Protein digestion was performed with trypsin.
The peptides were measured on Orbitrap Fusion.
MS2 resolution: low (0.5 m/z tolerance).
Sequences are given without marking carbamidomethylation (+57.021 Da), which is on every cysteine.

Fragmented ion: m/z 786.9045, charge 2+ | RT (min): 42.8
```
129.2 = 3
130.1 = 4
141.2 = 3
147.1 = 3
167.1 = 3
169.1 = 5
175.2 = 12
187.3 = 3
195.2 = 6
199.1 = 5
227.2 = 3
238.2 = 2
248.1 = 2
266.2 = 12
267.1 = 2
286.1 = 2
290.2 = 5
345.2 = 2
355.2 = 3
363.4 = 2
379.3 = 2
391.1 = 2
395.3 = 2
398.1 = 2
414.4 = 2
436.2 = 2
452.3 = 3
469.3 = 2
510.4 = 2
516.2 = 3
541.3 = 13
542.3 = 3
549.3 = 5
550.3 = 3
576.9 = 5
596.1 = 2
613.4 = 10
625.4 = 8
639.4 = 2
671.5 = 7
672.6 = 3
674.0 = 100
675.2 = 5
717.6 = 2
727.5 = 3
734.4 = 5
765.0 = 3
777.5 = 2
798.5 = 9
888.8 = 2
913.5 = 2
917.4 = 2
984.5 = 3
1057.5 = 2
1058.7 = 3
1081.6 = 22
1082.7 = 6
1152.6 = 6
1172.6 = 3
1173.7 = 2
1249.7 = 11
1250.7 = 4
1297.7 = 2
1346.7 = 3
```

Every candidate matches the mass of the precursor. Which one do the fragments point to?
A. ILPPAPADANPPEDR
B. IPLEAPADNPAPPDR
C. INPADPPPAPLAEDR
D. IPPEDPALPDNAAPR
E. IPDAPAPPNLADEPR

It is A, ILPPAPADANPPEDR. Ion types: b and y; matched: 18 for A, 4 for B, 2 for C, 2 for D and 4 for E.

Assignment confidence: 99%
Matched peaks: y1 = 175.2, y2 = 290.2, y4 = 516.2, y5 = 613.4, y6 = 727.5, y7 = 798.5, y8 = 913.5, y9 = 984.5, y10 = 1081.6, y10^2+ = 541.3, y11 = 1152.6, y11^2+ = 576.9, y12 = 1249.7, y12^2+ = 625.4, y13 = 1346.7, y13^2+ = 674.0, b2 = 227.2, y10 isotope = 1082.7, y12 isotope = 1250.7